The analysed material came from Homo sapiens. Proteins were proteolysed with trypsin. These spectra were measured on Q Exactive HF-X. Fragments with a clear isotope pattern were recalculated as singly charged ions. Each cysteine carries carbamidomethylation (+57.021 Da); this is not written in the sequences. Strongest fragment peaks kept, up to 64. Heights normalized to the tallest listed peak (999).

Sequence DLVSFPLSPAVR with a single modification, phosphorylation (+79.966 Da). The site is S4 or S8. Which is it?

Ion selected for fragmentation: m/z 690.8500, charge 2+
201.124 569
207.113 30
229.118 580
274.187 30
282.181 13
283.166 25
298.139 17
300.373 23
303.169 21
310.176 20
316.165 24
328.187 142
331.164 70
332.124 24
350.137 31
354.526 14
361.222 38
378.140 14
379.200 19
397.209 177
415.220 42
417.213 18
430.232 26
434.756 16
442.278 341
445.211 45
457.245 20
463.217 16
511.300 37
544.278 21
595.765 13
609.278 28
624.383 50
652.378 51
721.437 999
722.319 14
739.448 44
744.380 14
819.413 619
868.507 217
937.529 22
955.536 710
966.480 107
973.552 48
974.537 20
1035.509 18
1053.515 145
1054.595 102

The peptide is DLVSFPLS(ph)PAVR; the site is S8. Localization to S8 is in line with b4 at 415.220, y7 at 819.413 and y8 at 966.480; localization to S4 is not.

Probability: 99%
Fragment assignments: 721.437 is y7-H3PO4, 955.536 is y9-H3PO4, 819.413 is y7, 229.118 is b2, 201.124 is a2, 442.278 is y4, 868.507 is y8-H3PO4, 397.209 is b4-H2O, 1053.515 is y9, 328.187 is b3, 966.480 is y8, 1054.595 is y10-H3PO4, 624.383 is y6-H3PO4, 415.220 is b4, 361.222 is y7-H3PO4++, 511.300 is y5-H3PO4, 274.187 is y2, 609.278 is y5, 544.278 is b5-H2O, 310.176 is b3-H2O, 1035.509 is y9-H2O, 434.756 is y8-H3PO4++, 378.140 is int(PLS(ph))